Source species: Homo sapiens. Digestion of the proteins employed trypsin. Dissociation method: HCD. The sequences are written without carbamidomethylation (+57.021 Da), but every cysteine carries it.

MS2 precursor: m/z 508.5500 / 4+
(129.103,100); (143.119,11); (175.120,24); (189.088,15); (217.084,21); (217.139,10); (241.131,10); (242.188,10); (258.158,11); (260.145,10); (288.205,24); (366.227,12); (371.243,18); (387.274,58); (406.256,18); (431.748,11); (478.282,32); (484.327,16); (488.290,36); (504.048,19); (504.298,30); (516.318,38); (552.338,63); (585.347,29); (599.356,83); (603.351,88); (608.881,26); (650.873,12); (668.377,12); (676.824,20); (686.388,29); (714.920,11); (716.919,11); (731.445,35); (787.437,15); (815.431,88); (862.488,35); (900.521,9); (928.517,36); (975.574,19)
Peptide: TRLLDSEIKIMKSEVLR [very high]
PTMs: none | Monoisotopic mass: 2030.1558 Da | Mass error: +7.4 ppm | Share of listed intensity explained: 88% | Protein: 26S proteasome regulatory subunit 6A (PSMC3, P17980) | Position in protein: 45-61 | Species: Homo sapiens | Measured neutral mass: 2030.171 Da | Order not shown by the fragments: T1-R2
Marked peaks: 175.120 is y1 | 189.088 is int SE-CO | 217.084 is int SE | 241.131 is b2-NH3 | 242.188 is int IK | 258.158 is b2 | 260.145 is int MK | 288.205 is y2 | 366.227 is y6^2+ | 371.243 is b3 | 387.274 is y3 | 406.256 is y10^3+ | 431.748 is y7^2+ | 478.282 is y12^3+ | 484.327 is b4 | 488.290 is y8^2+ | 504.048 is precursor-H2O^4+ | 504.298 is precursor-NH3^4+ | 516.318 is y4 | 552.338 is y9^2+ | 585.347 is b10^2+ | 599.356 is b5 | 603.351 is y5 | 608.881 is y10^2+ | 650.873 is b11^2+ | 668.377 is b6-H2O | 686.388 is b6 | 714.920 is b12^2+ | 716.919 is y12^2+ | 731.445 is y6 | 787.437 is a7 | 815.431 is b7 | 862.488 is y7 | 900.521 is a8 | 928.517 is b8 | 975.574 is y8